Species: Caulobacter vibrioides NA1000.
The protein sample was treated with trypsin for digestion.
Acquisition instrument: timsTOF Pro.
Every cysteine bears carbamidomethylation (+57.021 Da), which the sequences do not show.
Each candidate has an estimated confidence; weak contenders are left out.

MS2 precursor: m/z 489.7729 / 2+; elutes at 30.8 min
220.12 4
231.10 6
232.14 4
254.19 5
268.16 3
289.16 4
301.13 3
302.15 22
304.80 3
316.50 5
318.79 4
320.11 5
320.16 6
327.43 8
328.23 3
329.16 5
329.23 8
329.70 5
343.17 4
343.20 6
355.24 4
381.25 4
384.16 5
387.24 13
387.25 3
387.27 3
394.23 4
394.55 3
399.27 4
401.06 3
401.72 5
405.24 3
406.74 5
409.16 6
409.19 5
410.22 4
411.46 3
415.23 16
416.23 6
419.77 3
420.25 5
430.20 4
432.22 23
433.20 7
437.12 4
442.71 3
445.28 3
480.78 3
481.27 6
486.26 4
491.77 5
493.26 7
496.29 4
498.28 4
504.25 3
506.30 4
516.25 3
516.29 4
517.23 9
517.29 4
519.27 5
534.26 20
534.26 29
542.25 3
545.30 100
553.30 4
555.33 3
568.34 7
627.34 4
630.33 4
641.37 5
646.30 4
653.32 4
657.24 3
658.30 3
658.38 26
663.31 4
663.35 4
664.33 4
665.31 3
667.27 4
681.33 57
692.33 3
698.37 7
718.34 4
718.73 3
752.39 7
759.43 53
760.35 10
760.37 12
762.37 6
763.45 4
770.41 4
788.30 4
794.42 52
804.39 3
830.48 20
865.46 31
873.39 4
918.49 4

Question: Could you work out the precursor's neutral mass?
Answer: 977.531 Da [(m/z − 1.00728) × 2].

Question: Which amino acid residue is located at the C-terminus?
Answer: Arginine, symbol R.

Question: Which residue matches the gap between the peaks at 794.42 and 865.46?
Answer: The peaks are 71.04 apart, matching alanine (A) with residue mass 71.04.

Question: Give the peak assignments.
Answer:
232.14 → y2
534.26 → y5
681.33 → y6
794.42 → y7
865.46 → y8
445.28 → b4
302.15 → y3-NH3
430.20 → y4-NH3
516.25 → y5-H2O
517.23 → y5-NH3
663.31 → y6-H2O
481.27 → p-NH3(2+)

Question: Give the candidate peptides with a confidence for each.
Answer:
- IALFSQSGR (confidence 90%)
Likely interfering peptide: FATLIAEGR, charge 2, m/z 489.27; its peaks: b3 320.16, y4 432.22, y5 545.30, y6 658.38, y7 759.43, y8 830.48